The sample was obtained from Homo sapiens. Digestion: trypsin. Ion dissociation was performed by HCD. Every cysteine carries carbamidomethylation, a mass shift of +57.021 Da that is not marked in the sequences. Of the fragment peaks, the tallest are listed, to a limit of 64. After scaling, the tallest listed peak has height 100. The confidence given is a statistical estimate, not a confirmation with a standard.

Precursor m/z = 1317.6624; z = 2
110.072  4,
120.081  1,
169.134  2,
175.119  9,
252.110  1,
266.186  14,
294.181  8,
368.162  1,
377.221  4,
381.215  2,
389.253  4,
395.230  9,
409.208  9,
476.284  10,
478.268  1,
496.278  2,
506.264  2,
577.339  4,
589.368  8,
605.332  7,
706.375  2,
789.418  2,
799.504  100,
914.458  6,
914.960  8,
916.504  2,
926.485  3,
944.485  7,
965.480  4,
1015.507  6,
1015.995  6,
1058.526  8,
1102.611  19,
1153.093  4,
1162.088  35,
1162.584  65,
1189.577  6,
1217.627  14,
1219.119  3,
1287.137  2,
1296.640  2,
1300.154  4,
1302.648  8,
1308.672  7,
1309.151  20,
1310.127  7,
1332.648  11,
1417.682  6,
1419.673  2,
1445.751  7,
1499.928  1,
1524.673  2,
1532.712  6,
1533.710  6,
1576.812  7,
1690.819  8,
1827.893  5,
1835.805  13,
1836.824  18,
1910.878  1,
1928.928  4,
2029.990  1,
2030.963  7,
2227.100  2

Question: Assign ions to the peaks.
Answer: y1 = 175.119 | y3 = 389.253 | y4 = 476.284 | y5 = 589.368 | y7 = 799.504 | y10 = 1102.611 | y11 = 1217.627 | y12 = 1332.648 | y13 = 1445.751 | y14 = 1576.812 | y15 = 1690.819 | y16 = 1827.893 | y16(2+) = 914.458 | y17 = 1928.928 | y18 = 2029.990 | y18(2+) = 1015.507 | y21(2+) = 1162.088 | b4 = 409.208 | b5 = 506.264 | b6 = 605.332 | b7 = 706.375 | b9 = 944.485 | b10 = 1058.526 | b11 = 1189.577 | b12 = 1302.648 | b13 = 1417.682 | b14 = 1532.712 | b17 = 1835.805 | y21-H2O(2+) = 1153.093 | b8-H2O = 789.418 | b9-H2O = 926.485 | a4 = 381.215 | a5 = 478.268 | a6 = 577.339 | prec-H2O(2+) = 1308.672 | prec-NH3(2+) = 1309.151 | int(HN) = 252.110 | int(PPV) = 294.181 | int(SLPP) = 395.230 | int(PPVTT) = 496.278 | imm(H) = 110.072 | y16(2+) 13C = 914.960 | y21(2+) 13C = 1162.584 | b14 13C = 1533.710 | b17 13C = 1836.824

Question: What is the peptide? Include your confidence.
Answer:
  (pyro)-QSLPPVTTHNMIDDSTDPILSTIR (confidence 99%)